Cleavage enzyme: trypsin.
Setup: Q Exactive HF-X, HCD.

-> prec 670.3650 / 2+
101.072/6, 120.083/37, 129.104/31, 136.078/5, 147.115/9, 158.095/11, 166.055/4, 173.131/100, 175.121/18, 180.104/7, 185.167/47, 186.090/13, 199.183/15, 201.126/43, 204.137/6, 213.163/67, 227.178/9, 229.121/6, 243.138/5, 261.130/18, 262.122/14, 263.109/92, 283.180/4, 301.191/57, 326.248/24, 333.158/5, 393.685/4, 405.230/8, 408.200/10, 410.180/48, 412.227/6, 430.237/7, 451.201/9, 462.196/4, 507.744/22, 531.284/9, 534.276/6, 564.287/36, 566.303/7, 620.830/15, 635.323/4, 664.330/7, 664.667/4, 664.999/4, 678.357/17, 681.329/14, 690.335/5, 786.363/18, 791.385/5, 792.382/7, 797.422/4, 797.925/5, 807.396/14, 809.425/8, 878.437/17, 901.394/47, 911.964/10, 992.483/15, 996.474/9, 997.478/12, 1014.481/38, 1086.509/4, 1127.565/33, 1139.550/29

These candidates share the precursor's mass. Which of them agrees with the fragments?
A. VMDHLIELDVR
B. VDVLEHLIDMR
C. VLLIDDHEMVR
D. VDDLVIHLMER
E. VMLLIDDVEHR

Choose C, VLLIDDHEMVR.

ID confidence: almost certain, 99%
Annotated peaks: 158.095 y1-NH3; 175.121 y1; 185.167 a2; 213.163 b2; 326.248 b3; 393.685 y6^2; 405.230 y3; 451.201 y7^2; 507.744 y8^2; 534.276 y4; 564.287 y9^2; 620.830 y10^2; 786.363 y6; 901.394 y7; 996.474 y8-H2O; 997.478 y8-H2O iso1; 1014.481 y8; 1127.565 y9
Likely interfering peptide: TVFNAEFTEPGK (2+), giving 147.115 y1; 201.126 b2; 204.137 y2; 301.191 y3; 430.237 y4; 531.284 y5; 678.357 y6; 807.396 y7; 878.437 y8; 992.483 y9; 1139.550 y10